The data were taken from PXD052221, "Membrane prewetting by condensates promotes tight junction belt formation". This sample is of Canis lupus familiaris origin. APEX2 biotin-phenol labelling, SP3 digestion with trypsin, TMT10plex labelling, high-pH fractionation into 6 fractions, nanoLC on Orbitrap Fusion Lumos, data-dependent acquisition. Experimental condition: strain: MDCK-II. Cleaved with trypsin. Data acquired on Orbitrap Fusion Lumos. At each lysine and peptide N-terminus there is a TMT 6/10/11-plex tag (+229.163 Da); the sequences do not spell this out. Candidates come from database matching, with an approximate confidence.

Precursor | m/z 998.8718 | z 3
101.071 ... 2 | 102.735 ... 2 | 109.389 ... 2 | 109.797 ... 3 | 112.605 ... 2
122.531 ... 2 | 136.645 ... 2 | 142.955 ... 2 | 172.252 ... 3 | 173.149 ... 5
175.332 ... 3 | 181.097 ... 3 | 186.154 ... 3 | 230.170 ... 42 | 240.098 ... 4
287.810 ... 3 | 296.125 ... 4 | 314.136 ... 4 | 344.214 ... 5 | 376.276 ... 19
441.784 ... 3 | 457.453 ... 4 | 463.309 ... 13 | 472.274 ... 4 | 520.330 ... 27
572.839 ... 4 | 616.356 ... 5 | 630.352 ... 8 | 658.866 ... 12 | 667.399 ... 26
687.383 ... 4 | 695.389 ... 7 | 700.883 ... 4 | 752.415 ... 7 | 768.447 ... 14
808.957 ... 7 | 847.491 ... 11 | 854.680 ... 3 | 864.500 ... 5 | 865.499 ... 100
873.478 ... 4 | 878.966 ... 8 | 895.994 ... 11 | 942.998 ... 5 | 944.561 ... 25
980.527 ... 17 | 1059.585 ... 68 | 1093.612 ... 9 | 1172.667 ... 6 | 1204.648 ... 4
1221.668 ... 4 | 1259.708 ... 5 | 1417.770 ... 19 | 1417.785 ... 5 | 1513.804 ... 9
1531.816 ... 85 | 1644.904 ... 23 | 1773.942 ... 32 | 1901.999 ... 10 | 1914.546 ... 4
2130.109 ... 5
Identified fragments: 376.276 is y1+ +K, 463.309 is y2+ +S, 520.330 is y3+ +G, 667.399 is y4+ +F, 768.447 is y5+ +T, 865.499 is y6+ +P, 980.527 is y7+ +D, 1093.612 is y8+ +I, 1221.668 is y9+ +Q, 344.214 is b1+ +N, 472.274 is b2+ +Q, 944.561 is b4+ +KD, 1059.585 is b5+ +D, 1172.667 is b6+ +L, 1259.708 is b7+ +S, 630.352 is b7++, 658.866 is b8++ +G, 1417.770 is b9+ +T, 1531.816 is b10+ +N, 1644.904 is b11+ +L, 1773.942 is b12+ +E, 1901.999 is b13+ +Q, 2130.109 is b15+ +ID, 847.491 is y6-H2O+, 1204.648 is y9-NH3+, 700.883 is b9-NH3++, 1513.804 is b10-H2O+, 878.966 is b12-NH3++, 942.998 is b13-NH3++, 296.125 is int(DPT-H2O), 314.136 is int(DPT), 101.071 is immonium Q, 230.170 is whole tag
Candidates, best first:
- NQKDDLSGTNLEQIDPTFGSK, almost certain
Modified residues: only the fixed ones | Precursor error: +0.7 ppm | Matched intensity: 85% | Cleavages seen: 19 of 20 | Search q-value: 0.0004 | Observed mass: 2993.594 Da | Stretches of unproven order: K3-D4